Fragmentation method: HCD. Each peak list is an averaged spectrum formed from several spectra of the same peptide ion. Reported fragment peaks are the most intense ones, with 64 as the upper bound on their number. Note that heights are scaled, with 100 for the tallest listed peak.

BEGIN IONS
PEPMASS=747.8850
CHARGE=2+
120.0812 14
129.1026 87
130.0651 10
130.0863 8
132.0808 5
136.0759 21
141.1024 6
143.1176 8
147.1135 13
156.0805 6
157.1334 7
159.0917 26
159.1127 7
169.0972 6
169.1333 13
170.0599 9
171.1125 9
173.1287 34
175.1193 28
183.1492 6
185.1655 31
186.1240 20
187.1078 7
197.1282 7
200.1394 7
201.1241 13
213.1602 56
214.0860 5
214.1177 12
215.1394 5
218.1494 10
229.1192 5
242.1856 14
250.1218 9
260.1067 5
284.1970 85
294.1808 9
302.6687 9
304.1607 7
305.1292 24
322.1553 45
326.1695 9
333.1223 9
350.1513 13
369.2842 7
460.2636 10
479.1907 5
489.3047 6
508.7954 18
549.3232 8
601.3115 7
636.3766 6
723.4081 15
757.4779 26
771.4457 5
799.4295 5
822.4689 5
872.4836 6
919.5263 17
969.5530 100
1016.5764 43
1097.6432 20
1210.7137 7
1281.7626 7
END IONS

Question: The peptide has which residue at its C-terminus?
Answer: The residue is lysine (K).

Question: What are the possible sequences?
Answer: WYEPPVSFTGLAK [high]

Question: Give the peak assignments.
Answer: 129.10 -> y(1)-H2O; 322.16 -> a(2); 1016.58 -> y(10); 159.09 -> Imm-W; 136.08 -> Imm-Y; 508.80 -> y(10) 2+; 919.53 -> y(9); 723.41 -> y(7); 120.08 -> Imm-F; 201.12 -> y(2)-NH3; 147.11 -> y(1); 350.15 -> b(2); 460.26 -> y(9) 2+; 218.15 -> y(2); 294.18 -> internal-PPV; 130.09 -> y(1)-NH3; 200.14 -> y(2)-H2O; 636.38 -> y(6); 489.30 -> y(5); 822.47 -> y(8); 479.19 -> b(3)

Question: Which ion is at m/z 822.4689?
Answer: The peak at m/z 822.4689 is the ion y(8), which here means the last 8 residues (VSFTGLAK), charge 1+.

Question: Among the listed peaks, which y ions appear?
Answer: y1, y2, y5, y6, y7, y8, y9 and y10.

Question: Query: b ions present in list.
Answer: b2 and b3.